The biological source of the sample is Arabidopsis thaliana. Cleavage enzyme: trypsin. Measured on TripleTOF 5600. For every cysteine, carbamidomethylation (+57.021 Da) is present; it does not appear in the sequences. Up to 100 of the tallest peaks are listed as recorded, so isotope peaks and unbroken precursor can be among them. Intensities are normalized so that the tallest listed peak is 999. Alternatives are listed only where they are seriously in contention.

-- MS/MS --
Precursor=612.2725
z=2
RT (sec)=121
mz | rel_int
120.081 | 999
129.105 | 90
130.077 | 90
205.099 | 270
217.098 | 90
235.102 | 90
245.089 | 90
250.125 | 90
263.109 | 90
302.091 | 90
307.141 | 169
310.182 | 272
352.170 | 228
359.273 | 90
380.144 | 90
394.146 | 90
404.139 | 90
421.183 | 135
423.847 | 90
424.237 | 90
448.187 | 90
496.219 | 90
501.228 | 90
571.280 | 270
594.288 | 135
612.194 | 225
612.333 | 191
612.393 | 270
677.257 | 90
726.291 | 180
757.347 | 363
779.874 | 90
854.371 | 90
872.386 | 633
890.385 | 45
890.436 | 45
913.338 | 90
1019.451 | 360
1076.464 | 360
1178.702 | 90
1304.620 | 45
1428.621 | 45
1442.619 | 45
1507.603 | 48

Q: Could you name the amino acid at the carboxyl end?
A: Lysine [K].

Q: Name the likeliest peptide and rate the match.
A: FGFDDAFNYK (almost certain)

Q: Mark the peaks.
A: 310.182: y2, 571.280: y4, 757.347: y6, 872.386: y7, 1019.451: y8, 1076.464: y9, 205.099: b2, 352.170: b3, 129.105: y1-H2O, 854.371: y7-H2O, 501.228: y8-H2O++, 448.187: int DAFN, 496.219: int AFNY, 120.081: Imm-F

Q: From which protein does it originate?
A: NADP-dependent alkenal double bond reductase P2 (P2, Q39173), residues 198 to 207 (other genes whose proteins hold it: 15).